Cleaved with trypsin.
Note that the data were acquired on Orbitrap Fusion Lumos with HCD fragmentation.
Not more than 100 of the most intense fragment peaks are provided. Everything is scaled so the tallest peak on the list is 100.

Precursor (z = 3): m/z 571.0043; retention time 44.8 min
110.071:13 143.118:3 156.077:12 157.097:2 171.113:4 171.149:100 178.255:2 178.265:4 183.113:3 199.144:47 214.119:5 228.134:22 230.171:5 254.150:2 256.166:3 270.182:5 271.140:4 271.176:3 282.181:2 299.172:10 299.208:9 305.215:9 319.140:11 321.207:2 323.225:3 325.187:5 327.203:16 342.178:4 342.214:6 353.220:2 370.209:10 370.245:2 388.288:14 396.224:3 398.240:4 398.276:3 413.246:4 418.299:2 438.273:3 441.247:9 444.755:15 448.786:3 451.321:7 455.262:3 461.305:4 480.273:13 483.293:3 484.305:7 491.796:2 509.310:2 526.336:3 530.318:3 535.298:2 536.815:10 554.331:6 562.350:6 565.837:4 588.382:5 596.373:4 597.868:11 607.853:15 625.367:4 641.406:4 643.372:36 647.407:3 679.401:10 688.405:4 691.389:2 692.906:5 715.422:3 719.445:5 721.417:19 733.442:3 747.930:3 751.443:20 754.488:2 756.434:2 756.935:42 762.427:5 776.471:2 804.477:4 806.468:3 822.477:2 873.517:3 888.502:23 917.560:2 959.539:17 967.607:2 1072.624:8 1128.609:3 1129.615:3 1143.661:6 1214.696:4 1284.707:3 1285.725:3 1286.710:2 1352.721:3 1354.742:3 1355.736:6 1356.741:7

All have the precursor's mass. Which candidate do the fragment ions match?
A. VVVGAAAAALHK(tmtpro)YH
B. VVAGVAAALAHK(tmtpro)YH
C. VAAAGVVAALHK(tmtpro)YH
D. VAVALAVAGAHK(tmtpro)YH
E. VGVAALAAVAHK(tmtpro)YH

It is B, VVAGVAAALAHK(tmtpro)YH. Matching the b and y ions to the spectrum gives 15 for A, 21 for B, 11 for C, 11 for D and 13 for E.

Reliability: 0.99
Fragment assignments: 171.149 (a2) | 199.144 (b2) | 756.935 (y12++) | 643.372 (y9++) | 888.502 (y4) | 228.134 (internal VAG) | 751.443 (y3) | 721.417 (y11++) | 959.539 (y5) | 327.203 (b4) | 607.853 (y8++) | 444.755 (y4++) | 110.071 (immonium H) | 480.273 (y5++) | 156.077 (y1) | 319.140 (y2) | 536.815 (y6++) | 299.172 (internal AGVA) | 299.208 (a4) | 305.215 (whole tag) | 1072.624 (y6) | 1143.661 (y7) | 692.906 (y10++) | 214.119 (internal AAA) | 270.182 (b3) | 171.113 (internal VA) | 596.373 (internal K(tmtpro)Y) | 641.406 (internal AHK(tmtpro)) | 1214.696 (y8) | 806.468 (y13++) | 256.166 (internal AAL) | 1285.725 (y9) | 143.118 (internal VA-CO) | 754.488 (internal LAHK(tmtpro)) | 157.097 (internal GV)